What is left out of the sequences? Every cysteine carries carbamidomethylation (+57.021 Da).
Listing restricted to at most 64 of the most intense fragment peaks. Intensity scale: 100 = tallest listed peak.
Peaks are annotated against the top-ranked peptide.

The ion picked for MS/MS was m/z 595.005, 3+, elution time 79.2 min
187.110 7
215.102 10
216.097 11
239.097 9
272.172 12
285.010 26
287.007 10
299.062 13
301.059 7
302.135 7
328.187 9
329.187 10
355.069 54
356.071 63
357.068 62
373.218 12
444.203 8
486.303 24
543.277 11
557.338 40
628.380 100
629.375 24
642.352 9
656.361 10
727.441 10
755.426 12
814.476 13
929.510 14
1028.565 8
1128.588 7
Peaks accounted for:
272.172	y2
373.218	y3
187.110	y3^2
486.303	y4
557.338	y5
628.380	y6
727.441	y7
814.476	y8
929.510	y9
1028.565	y10
216.097	b3
329.187	b4
444.203	b5
543.277	b6
656.361	b7
755.426	b8
215.102	int DV
302.135	int VDS
328.187	int IDV
Candidate: SGAIDVLVVDSVAALTPR [99%]
Chemical formula: C78H135N21O26; Calculated monoisotopic mass: 1781.9887 Da; Intensity explained: 54%; Cleavages seen: 14 of 17; Species: Brucella abortus; Measured neutral mass: 1781.993 Da; Stretches of unproven order: S1-A3, P17-R18

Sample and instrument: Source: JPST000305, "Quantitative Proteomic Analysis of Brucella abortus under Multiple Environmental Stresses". The sample comes from Brucella abortus. Sample details: strain: 104-M; material: cells. The protein sample was treated with trypsin for digestion. Instrument | Q Exactive.